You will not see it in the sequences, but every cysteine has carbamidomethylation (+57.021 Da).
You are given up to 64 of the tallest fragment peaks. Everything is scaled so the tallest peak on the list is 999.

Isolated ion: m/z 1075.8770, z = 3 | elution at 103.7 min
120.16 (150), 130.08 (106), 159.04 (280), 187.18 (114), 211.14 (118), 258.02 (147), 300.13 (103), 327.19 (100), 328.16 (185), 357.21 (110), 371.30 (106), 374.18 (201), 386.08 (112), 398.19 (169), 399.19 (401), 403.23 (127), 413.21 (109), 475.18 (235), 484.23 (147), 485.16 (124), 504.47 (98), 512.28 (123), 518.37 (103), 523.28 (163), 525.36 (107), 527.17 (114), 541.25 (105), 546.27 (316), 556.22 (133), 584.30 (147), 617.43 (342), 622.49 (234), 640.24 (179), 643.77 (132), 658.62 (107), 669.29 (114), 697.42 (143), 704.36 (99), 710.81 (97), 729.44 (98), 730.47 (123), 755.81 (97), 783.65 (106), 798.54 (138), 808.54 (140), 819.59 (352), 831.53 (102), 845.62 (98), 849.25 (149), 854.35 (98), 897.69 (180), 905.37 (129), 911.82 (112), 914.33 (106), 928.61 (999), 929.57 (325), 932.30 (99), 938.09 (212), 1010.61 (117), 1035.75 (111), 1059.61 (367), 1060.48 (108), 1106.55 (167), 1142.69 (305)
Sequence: GRPVLVNLWATWCGPCVAEMPTLAATAQR - 99%
Mods: only the fixed ones; Precursor mass error: +1.4 ppm; Explained intensity: 42%; Backbone bonds with an ion: 14 of 28; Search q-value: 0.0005; Measured neutral mass: 3224.609 Da; Order taken from the database: G1-L5, N7-W9, T11-W12, C13-G14, C16-E19, P21-T22, A27-R29
Fragment annotation: 159.04 (immonium W), 374.18 (y3+), 475.18 (y4+), 518.37 (b9++), 523.28 (b5+), 546.27 (y5+), 617.43 (y6+), 622.49 (b6+), 697.42 (b12++), 730.47 (y7+), 808.54 (y15++), 831.53 (y8+ or b8-H2O+), 845.62 (b15-H2O++), 854.35 (b15++), 928.61 (y9+), 929.57 (y9+ isotope), 1035.75 (b9+), 1059.61 (y10+), 1106.55 (b10+)

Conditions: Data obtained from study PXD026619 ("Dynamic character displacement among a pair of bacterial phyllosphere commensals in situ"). Organisms in this study: Rhizobium sp. Leaf68 and Sphingomonas sp. Leaf257. Digestion protease: trypsin. Precursors were fragmented using HCD; instrument: Orbitrap Fusion. Fragment m/z values are accurate only to about 0.5.